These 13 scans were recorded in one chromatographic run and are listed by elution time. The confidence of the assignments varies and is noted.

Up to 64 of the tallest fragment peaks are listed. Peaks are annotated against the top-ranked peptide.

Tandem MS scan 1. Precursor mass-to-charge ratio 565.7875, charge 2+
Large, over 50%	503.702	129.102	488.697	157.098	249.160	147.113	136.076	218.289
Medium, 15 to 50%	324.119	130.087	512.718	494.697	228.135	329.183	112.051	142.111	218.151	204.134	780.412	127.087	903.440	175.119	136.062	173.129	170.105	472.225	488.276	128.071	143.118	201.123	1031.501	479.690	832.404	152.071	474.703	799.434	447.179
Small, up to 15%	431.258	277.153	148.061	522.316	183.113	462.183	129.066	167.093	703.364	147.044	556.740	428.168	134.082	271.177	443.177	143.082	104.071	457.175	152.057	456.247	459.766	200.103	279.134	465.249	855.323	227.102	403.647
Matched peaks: {"y1": 147.113, "y5": 703.364, "y6": 832.404, "y7": 903.440, "y9": 1031.501, "b2": 157.098, "b3": 228.135, "y1-NH3": 130.087, "a2": 129.102, "GAA internal": 200.103}
Matches:
1. VGAAEEE(+57.02)LQK (about even)
2. VGAAEE(+57.02)ELQK (less likely)
The peaks do not settle the modification site.
Observed mass: 1129.560 Da

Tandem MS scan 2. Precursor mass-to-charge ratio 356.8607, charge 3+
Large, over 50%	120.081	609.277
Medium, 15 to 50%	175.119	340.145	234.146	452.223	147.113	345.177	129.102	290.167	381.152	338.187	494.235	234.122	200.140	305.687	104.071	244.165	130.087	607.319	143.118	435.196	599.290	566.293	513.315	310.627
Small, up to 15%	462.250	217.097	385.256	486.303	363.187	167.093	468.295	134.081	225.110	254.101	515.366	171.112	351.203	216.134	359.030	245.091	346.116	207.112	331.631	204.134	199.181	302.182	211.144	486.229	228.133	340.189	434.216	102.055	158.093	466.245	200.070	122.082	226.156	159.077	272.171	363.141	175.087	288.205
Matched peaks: {"y1": 147.113, "y2": 234.146, "y3": 363.187, "y4": 462.250, "b3": 381.152, "b4": 494.235, "b5": 607.319, "y1-H2O": 129.102, "y1-NH3": 130.087, "y2-H2O": 216.134, "y3-H2O": 345.177, "b3-H2O": 363.141, "a2": 159.077, "Imm-E": 102.055}
Matches:
1. DAH(+57.02)LLVESK (about even)
2. (+57.02)-DAHLLVESK (less likely)
3. D(+57.02)AHLLVESK (less likely)
The peaks do not settle the modification site.
Observed mass: 1067.560 Da

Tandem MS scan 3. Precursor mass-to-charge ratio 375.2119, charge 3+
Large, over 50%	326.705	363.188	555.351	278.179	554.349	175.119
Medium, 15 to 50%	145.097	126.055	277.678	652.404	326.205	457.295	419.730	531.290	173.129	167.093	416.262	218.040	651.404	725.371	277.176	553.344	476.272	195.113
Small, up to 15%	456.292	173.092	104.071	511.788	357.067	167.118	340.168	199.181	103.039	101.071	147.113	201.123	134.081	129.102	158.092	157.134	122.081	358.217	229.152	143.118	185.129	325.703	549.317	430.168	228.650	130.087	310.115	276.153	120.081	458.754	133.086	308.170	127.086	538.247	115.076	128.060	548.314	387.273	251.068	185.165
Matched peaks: {"y1": 175.119, "y4": 416.262, "y5": 531.290, "y6": 725.371, "y6 2+": 363.188, "y7 2+": 419.730, "y8 2+": 476.272, "y9 2+": 511.788, "b2": 173.092, "y1-NH3": 158.092, "a2": 145.097}
Matches:
1. TALIH(+57.02)DGLAR (more likely than not)
Observed mass: 1122.614 Da

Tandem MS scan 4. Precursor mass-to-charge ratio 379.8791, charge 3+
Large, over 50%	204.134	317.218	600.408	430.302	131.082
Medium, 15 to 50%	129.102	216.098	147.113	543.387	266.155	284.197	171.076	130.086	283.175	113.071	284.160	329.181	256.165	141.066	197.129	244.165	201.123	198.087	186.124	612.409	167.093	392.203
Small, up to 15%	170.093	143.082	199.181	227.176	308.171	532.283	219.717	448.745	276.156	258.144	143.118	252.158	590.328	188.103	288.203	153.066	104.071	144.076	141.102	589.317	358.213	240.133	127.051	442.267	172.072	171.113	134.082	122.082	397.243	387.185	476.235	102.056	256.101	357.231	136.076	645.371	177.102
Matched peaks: {"y1": 147.113, "y2": 276.156, "y4": 476.235, "y5": 589.317, "y6 2+": 392.203, "y7 2+": 448.745, "y1-H2O": 129.102, "y1-NH3": 130.086, "y2-H2O": 258.144, "y3-H2O": 387.185, "b4-NH3": 532.283, "b4-H2O 2+": 266.155, "b5-NH3": 645.371, "b6-H2O 2+": 358.213, "Imm-E": 102.056}
Matches:
1. QLLH(+57.02)LAEEK (highly likely)
Protein's organism: Homo sapiens | Observed mass: 1136.615 Da | Order taken from the database: Q1-L2, A6-E7

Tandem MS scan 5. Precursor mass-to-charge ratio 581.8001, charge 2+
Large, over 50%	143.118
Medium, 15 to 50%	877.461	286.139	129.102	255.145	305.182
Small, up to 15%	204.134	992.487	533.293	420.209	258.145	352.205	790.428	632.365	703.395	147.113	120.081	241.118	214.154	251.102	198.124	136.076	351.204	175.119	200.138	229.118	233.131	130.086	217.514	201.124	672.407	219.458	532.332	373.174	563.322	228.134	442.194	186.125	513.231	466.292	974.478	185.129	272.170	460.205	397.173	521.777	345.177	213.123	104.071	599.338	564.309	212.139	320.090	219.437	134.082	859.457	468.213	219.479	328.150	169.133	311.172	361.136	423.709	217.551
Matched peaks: {"y1": 147.113, "y2": 204.134, "y3": 305.182, "y4": 420.209, "y5": 533.293, "y6": 632.365, "y7": 703.395, "y7 2+": 352.205, "y8": 790.428, "y9": 877.461, "y10": 992.487, "b2": 286.139, "b3": 373.174, "b4": 460.205, "y1-H2O": 129.102, "y1-NH3": 130.086, "y2-H2O": 186.125, "y9-H2O": 859.457, "y10-H2O": 974.478, "b4-H2O": 442.194, "b5-H2O": 513.231, "a1": 143.118, "a2": 258.145, "a3": 345.177, "LD-CO internal": 201.124, "LD internal": 229.118, "DSSA internal": 361.136}
Matches:
1. (+57.02)-LDSSAVLDTGK (highly likely)
Protein's organism: Homo sapiens | Observed mass: 1161.586 Da | Order taken from the database: none

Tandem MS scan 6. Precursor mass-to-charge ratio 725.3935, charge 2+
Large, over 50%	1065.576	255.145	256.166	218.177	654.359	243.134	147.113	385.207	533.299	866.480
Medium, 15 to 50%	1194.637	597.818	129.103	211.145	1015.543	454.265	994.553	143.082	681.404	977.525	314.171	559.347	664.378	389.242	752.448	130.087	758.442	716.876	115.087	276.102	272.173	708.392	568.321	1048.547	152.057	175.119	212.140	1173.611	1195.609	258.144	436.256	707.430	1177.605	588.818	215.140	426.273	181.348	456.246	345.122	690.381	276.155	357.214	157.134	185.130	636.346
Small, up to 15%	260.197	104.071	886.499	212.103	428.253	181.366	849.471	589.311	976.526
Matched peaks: {"y1": 147.113, "y2": 260.197, "y4": 568.321, "y5": 681.404, "y6": 752.448, "y7": 866.480, "y8": 994.553, "y9": 1065.576, "y9 2+": 533.299, "y10": 1194.637, "y10 2+": 597.818, "y11 2+": 654.359, "b2": 143.082, "b3": 256.166, "b4": 385.207, "b5": 456.246, "y1-H2O": 129.103, "y1-NH3": 130.087, "y3-NH3": 357.214, "y5-NH3": 664.378, "y7-NH3": 849.471, "y8-NH3": 977.525, "y9-NH3": 1048.547, "y10-NH3": 1177.605, "y10-H2O 2+": 588.818, "y10-NH3 2+": 589.311, "a2": 115.087, "a5": 428.253, "precursor-NH3 2+": 716.876, "AL-CO internal": 157.134, "AL internal": 185.130, "LE-CO internal": 215.140, "LE internal": 243.134, "ALE internal": 314.171}
Matches:
1. AALEAQNALH(+57.02)NIK (more likely than not)
Observed mass: 1448.772 Da

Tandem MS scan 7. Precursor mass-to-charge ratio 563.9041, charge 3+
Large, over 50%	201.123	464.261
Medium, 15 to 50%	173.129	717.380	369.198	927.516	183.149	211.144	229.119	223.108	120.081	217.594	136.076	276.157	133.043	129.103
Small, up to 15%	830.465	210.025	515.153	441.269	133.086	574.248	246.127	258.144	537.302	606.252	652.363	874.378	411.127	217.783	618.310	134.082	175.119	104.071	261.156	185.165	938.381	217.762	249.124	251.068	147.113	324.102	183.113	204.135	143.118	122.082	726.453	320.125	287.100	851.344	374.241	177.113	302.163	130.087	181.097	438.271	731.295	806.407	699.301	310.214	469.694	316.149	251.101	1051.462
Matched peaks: {"y1": 175.119, "y2": 369.198, "y6": 851.344, "y7": 938.381, "y7 2+": 469.694, "y8": 1051.462, "y9 2+": 606.252, "y11 2+": 731.295, "b2": 229.119, "b3": 316.149, "y7-CH4SO": 874.378, "y9-CH4SO 2+": 574.248, "y11-CH4SO 2+": 699.301, "a2": 201.123, "LSG internal": 258.144, "Imm-C(cam)": 133.043, "Imm-Y": 136.076}
Matches:
1. DLSYC(+57.02)LSGM(+15.99)YDH(+57.02)R (more likely than not)
Observed mass: 1688.690 Da

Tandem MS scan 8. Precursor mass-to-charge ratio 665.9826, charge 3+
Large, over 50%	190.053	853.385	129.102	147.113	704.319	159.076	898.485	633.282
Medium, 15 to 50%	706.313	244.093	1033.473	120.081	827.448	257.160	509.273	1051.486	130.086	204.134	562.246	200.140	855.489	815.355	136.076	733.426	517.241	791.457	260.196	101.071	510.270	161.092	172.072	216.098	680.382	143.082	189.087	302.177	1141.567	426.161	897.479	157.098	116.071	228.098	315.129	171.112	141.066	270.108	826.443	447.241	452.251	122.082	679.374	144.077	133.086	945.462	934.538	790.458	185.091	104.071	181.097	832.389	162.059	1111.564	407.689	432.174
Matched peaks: {"y1": 147.113, "y5": 562.246, "y6": 633.282, "y7": 704.319, "y9": 945.462, "b5": 706.313, "b6": 853.385, "b8": 1051.486, "y1-H2O": 129.102, "y1-NH3": 130.086, "y8-NH3": 815.355, "y8-H2O 2+": 407.689, "b8-H2O": 1033.473, "b8-H2O 2+": 517.241, "AGD internal": 244.093, "AAGD internal": 315.129, "Imm-Q": 101.071, "Imm-F": 120.081}
Matches:
1. FSRE(+57.02)EFPTLQAAGDQDK (less likely)
2. FSREE(+57.02)FPTLQAAGDQDK (less likely)
3. (+57.02)-FSREEFPTLQAAGDQDK (less likely)
The peaks do not settle the modification site.
Observed mass: 1994.926 Da

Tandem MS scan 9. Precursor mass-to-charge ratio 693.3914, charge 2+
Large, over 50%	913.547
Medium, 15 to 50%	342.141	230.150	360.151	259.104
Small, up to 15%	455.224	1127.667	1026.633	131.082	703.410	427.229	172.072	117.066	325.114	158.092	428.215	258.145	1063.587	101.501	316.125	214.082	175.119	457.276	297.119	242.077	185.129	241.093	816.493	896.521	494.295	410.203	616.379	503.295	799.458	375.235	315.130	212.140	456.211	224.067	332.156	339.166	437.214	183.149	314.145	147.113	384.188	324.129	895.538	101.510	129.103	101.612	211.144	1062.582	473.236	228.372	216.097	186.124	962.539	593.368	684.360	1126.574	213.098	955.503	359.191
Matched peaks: {"y1": 175.119, "y3": 375.235, "y4": 503.295, "y5": 616.379, "y6": 703.410, "y7": 816.493, "y8": 913.547, "y8 2+": 457.276, "y9": 1026.633, "b2": 259.104, "b3": 360.151, "b4": 473.236, "y1-NH3": 158.092, "y8-H2O": 895.538, "y8-NH3": 896.521, "b2-H2O": 241.093, "b2-NH3": 242.077, "b3-H2O": 342.141, "b4-H2O": 455.224, "b4-NH3": 456.211, "a1": 117.066, "a3": 332.156, "LP-CO internal": 183.149, "LP internal": 211.144, "NT internal": 216.097}
Matches:
1. (+57.02)-SNTLPISLQSIR (more likely than not)
Observed mass: 1384.768 Da

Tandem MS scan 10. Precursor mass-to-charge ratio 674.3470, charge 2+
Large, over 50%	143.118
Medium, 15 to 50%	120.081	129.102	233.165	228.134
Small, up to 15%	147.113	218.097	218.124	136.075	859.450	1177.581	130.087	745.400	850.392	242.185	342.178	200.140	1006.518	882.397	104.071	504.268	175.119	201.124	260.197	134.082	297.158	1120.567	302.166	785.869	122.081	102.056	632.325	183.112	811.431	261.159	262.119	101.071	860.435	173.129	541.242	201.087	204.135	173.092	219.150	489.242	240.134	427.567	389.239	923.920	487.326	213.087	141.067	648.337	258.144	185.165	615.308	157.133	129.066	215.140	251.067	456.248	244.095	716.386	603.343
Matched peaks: {"y1": 147.113, "y3": 389.239, "y4": 504.268, "y5": 632.325, "y6": 745.400, "y7": 859.450, "y8": 1006.518, "y9": 1120.567, "y10": 1177.581, "b2": 228.134, "b3": 342.178, "b4": 489.242, "y1-H2O": 129.102, "y1-NH3": 130.087, "y2-H2O": 258.144, "a1": 143.118, "a2": 200.140, "QD internal": 244.095, "NF internal": 262.119, "Imm-Q": 101.071, "Imm-E": 102.056, "Imm-F": 120.081}
Matches:
1. (+57.02)-LGNFNLQDIEK (highly likely)
Protein's organism: Homo sapiens | Observed mass: 1346.679 Da | Order taken from the database: I9-E10

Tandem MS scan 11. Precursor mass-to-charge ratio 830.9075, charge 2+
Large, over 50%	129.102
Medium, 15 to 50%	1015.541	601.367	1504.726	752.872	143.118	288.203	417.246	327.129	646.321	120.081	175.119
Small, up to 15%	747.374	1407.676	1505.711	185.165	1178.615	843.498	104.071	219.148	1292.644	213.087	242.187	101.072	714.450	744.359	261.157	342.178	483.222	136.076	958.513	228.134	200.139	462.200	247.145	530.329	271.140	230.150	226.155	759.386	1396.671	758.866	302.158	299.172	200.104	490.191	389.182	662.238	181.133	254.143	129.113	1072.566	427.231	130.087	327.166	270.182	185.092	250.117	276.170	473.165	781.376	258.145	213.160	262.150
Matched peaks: -
Matches: not identified
Observed mass: 1659.800 Da

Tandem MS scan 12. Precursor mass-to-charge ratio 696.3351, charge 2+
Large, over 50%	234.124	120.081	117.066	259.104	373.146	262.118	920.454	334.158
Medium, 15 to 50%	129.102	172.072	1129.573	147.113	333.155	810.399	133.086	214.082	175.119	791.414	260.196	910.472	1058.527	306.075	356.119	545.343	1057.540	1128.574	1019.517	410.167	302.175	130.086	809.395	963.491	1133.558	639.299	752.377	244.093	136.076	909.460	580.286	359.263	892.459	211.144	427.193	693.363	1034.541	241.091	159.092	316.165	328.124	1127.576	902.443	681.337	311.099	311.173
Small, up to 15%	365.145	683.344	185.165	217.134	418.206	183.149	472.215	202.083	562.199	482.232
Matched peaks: {"y1": 147.113, "y2": 260.196, "y3": 359.263, "y4": 545.343, "y6": 791.414, "y7": 920.454, "y8": 1019.517, "y9": 1133.558, "b2": 259.104, "b3": 373.146, "b4": 472.215, "y1-H2O": 129.102, "y1-NH3": 130.086, "y7-H2O": 902.443, "b2-H2O": 241.091, "b3-NH3": 356.119, "a1": 117.066, "EMDW internal": 562.199, "Imm-W": 159.092}
Matches:
1. (+57.02)-SNNVEMDWVLK (more likely than not)
Observed mass: 1390.656 Da

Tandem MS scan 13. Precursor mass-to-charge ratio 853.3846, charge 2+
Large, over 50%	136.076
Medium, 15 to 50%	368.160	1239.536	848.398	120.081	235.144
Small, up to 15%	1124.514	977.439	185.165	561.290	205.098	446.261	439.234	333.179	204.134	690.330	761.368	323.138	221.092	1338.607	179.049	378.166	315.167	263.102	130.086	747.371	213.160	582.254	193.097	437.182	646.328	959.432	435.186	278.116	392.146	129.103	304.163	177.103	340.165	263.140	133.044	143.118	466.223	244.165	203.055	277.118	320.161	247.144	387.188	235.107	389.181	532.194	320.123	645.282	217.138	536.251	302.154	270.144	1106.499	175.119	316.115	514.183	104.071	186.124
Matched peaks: {"y2": 333.179, "y3": 446.261, "y4": 561.290, "y5": 690.330, "y6": 761.368, "y7": 848.398, "y8": 977.439, "y9": 1124.514, "y10": 1239.536, "y11": 1338.607, "b2": 205.098, "b3": 368.160, "b5": 582.254, "y1-H2O": 129.103, "y1-NH3": 130.086, "y2-H2O": 315.167, "y8-H2O": 959.432, "y9-H2O": 1106.499, "a2": 177.103, "a3": 340.165, "GY-CO internal": 193.097, "GY internal": 221.092, "DF-CO internal": 235.107, "YV-CO internal": 235.144, "DF internal": 263.102, "YV internal": 263.140, "FE internal": 277.118, "AED internal": 316.115, "GYV internal": 320.161, "YVD internal": 378.166, "DFE internal": 392.146, "GYVD internal": 435.186, "Imm-F": 120.081, "Imm-Y": 136.076}
Matches:
1. FGYVDFESAEDLE(+57.02)K (more likely than not)
2. FGYVDFESAEDLEK(+57.02) (less likely)
The peaks do not settle the modification site.
Observed mass: 1704.755 Da

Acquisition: Species sampled: Homo sapiens. The sample: material: CD4+ T helper cells (TH0 culture); treatment: UV crosslinking; extract: oligo-dT RNA interactome capture eluate, RNase treated. Digest: trypsin. These are HCD spectra acquired on Q Exactive HF.